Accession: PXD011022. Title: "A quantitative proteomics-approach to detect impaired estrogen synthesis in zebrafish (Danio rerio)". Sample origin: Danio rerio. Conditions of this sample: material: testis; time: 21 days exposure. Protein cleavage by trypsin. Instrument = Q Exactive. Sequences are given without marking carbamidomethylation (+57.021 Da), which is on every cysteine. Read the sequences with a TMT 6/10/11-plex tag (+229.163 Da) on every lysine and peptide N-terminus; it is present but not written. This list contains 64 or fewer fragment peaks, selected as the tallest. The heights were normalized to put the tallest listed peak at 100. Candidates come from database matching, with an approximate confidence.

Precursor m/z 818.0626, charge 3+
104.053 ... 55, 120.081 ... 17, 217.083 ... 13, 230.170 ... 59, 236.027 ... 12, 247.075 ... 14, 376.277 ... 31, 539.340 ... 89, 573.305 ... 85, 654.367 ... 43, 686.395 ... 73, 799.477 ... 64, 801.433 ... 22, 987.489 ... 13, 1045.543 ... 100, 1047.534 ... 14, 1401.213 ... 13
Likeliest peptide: LDDILMDMGMTDAFDYK - 0.99
Modified residues: only the fixed ones
Formula: C102[13C]8H172N20[15N]2O34S3
Monoisotopic mass: 2451.1778 Da
Error: -4.8 ppm
Intensity explained: 95%
Bonds covered: 9 of 16
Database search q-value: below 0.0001
From protein: Serine (Or cysteine) proteinase inhibitor, clade A (Alpha-1 antiproteinase, antitrypsin), member 1, like precursor (serpina1l, A0A8N7V0N1)
Neutral mass: 2451.166 Da
Labelled peaks:
- Imm-M, 104.053
- Imm-F, 120.081
- internal TD, 217.083
- tag ion, 230.170
- internal MD, 247.075
- y1, 376.277
- y2, 539.340
- b3, 573.305
- y3, 654.367
- b4, 686.395
- b5, 799.477
- y4, 801.433
- y6, 987.489
- b7, 1045.543